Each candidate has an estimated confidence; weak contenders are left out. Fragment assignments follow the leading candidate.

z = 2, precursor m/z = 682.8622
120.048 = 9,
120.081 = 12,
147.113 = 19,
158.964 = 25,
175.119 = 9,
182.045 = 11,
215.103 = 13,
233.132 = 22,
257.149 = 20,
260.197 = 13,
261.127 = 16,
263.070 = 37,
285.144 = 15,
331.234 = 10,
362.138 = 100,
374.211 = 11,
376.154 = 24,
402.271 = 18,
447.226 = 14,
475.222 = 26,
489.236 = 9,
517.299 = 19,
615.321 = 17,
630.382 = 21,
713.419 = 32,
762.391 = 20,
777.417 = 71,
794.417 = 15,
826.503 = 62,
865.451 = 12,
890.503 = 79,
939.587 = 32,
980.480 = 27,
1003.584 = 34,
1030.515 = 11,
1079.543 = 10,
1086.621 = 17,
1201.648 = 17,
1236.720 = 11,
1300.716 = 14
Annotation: y1 147.113; y2 260.197; y3 331.234; y4 402.271; y5 517.299; y6 630.382; y7 777.417; y8 890.503; y9 1003.584; b2 215.103; b3 362.138; b4 475.222; y7-CH4SO 713.419; y8-CH4SO 826.503; y9-CH4SO 939.587; y10-CH4SO 1086.621; y11-CH4SO 1201.648; a4 447.226; internal-M(+15.99)I-CO 233.132; internal-M(+15.99)I 261.127; internal-DM(+15.99) 263.070; internal-M(+15.99)II 374.211; internal-DM(+15.99)I 376.154; internal-DM(+15.99)II 489.236
Peptide call: VDM(+15.99)IIM(+15.99)IDAALK
Est. probability: 99%
Lower-ranked matches: n/a
Formula: C59H105N13O19S2
Error: +0.5 ppm
Backbone bonds with an ion: 10 of 11
Protein: DUF1512 domain-containing protein (NCAV_1076, A0A2K5ARH6)
Organism: Candidatus Nitrosocaldus
Measured neutral mass: 1363.710 Da
Residues the ladder does not order: V1-D2

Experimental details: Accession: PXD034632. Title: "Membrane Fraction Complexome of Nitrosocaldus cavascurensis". Organism: Candidatus Nitrosocaldus cavascurensis. Sample details: material: cell membrane fraction; medium: freshwater medium with 1 mM ammonium chloride and 1 mM pyruvate; setting: bioreactor batch culture at 68 °C, pH 7.0; extract: n-dodecyl-beta-D-maltoside solubilized membrane proteins, blue-native PAGE gel bands. Digested with trypsin. Instrument for these spectra: Q Exactive HF. Multiply charged fragments may be listed at their singly charged m/z, since the data were charge-deconvoluted.